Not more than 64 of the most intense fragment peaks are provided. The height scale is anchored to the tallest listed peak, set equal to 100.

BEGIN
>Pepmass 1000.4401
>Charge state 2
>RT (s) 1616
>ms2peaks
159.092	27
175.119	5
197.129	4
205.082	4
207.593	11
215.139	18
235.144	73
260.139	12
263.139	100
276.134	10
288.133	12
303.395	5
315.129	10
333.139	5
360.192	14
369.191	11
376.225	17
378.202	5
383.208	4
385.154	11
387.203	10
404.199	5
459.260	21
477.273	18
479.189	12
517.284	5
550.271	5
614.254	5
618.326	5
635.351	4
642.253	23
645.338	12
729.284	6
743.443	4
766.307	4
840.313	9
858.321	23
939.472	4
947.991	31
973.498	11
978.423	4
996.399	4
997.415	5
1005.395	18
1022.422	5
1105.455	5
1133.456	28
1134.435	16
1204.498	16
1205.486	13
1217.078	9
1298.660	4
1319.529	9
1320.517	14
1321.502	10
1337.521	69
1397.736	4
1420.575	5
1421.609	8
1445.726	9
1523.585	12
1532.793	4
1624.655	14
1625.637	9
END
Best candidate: VYITWPDEHYSEFQAD
Est. probability: 90%
Modifications: none; Theoretical neutral mass: 1998.8636 Da; Cleavages seen: 7 of 15; Residues whose order the peaks leave open: V1-Y2, P6-E8, H9-F13, A15-D16
Annotated peaks:
159.092: imm(W)
197.129: internal IT-H2O
205.082: y2
215.139: internal IT
235.144: a2
260.139: internal TW-CO
263.139: b2
276.134: internal FQ
288.133: internal TW
315.129: y3-H2O
333.139: y3
360.192: internal YIT-H2O
376.225: b3
378.202: internal YIT
459.260: b4-H2O
477.273: b4
479.189: internal PDEH
642.253: internal PDEHY
645.338: b5-H2O
729.284: internal PDEHYS
996.399: y8
1319.529: y11-H2O
1320.517: y11-NH3
1337.521: y11
1523.585: y12
1624.655: y13

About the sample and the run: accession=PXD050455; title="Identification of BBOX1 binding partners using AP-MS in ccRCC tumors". The sample was obtained from Homo sapiens. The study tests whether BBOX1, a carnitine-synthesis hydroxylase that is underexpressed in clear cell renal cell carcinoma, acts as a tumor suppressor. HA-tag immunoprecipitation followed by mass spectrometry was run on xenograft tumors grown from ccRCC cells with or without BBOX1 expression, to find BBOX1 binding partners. The digest was prepared with trypsin. MS instrument: Q Exactive HF | fragmentation: HCD.